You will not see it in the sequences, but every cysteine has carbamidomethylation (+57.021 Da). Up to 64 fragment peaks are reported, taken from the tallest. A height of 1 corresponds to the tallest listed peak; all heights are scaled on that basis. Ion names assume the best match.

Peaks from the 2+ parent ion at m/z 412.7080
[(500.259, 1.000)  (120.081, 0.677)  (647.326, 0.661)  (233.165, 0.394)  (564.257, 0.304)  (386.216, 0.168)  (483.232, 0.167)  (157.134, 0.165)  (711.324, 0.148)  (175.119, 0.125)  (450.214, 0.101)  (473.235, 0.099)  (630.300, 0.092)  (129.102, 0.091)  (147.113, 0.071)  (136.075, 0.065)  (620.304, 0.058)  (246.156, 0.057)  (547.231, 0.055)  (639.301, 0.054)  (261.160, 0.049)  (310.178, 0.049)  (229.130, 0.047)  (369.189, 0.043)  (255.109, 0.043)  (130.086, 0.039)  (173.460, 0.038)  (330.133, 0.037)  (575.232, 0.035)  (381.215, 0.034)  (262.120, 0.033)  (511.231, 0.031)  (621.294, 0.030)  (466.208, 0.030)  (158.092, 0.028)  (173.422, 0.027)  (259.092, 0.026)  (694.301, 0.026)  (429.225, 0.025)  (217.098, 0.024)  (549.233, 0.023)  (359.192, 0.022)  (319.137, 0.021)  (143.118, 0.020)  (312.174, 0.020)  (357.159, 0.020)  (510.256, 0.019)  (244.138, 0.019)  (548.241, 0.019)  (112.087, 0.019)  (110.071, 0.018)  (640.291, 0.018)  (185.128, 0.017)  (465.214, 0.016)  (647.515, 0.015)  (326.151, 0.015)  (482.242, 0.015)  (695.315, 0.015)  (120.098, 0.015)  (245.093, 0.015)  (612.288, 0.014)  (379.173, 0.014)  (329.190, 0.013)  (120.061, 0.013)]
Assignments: 175.119 is y1 +R, 246.156 is y2 +A, 450.214 is y4 +GM(ox), 564.257 is y5 +N, 711.324 is y6 +F, 261.160 is b2 +IF, 158.092 is y1-NH3, 229.130 is y2-NH3, 386.216 is y4-CH4SO, 217.098 is y4-NH3(2+), 500.259 is y5-CH4SO, 547.231 is y5-NH3, 647.326 is y6-CH4SO, 694.301 is y6-NH3, 233.165 is a2, 112.087 is immonium R-NH3, 120.081 is immonium F
Peptide: IFNGM(ox)AR
Posterior probability: 0.99
Precursor mass error: +0.5 ppm | Matched intensity: 69% | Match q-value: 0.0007 | Neutral mass: 823.401 Da | Stretches of unproven order: G4-M5

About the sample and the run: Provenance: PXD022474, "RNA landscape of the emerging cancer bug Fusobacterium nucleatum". Source organism: Fusobacterium nucleatum subsp. nucleatum ATCC 23726. The peptides result from digestion with trypsin. Instrument and fragmentation method: Orbitrap Fusion, HCD.